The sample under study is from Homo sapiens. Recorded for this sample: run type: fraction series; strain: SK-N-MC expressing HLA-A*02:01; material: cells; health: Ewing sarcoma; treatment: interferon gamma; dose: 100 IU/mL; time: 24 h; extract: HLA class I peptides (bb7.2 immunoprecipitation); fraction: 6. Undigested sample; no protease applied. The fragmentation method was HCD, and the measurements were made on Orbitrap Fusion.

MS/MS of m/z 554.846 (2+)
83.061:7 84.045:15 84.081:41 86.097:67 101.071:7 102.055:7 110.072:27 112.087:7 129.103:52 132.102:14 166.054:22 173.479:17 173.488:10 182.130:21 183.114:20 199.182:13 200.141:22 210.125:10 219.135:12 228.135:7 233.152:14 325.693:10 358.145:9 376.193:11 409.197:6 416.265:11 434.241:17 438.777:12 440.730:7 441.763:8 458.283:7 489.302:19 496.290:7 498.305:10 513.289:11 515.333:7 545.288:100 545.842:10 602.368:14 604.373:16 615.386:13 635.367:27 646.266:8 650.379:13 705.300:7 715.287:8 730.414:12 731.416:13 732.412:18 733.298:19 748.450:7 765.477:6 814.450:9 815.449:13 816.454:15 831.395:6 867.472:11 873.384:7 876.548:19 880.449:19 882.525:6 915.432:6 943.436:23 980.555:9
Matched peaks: 132.102 [y1+]; 233.152 [y2+]; 882.525 [y7+]; 441.763 [y7++]; 498.305 [y8++]; 635.367 [b5+]; 748.450 [b6+]; 876.548 [b7+]; 438.777 [b7++]; 489.302 [b8++]; 731.416 [b6-NH3+]; 199.182 [a2+]; 545.842 [precursor-H2O++]; 409.197 [int. HRD]; 84.081 [imm. K-NH3]; 86.097 [imm. L/I]; 110.072 [imm. H]; 112.087 [imm. R-NH3]
Plausible peptides:
#1 ILHRDIKTL | 0.99
Mods: none
Formula: C50H89N15O13
Calculated monoisotopic mass: 1107.6764 Da
Bonds covered: 6 of 8
Taxon: Homo sapiens
Stretches of unproven order: H3-D5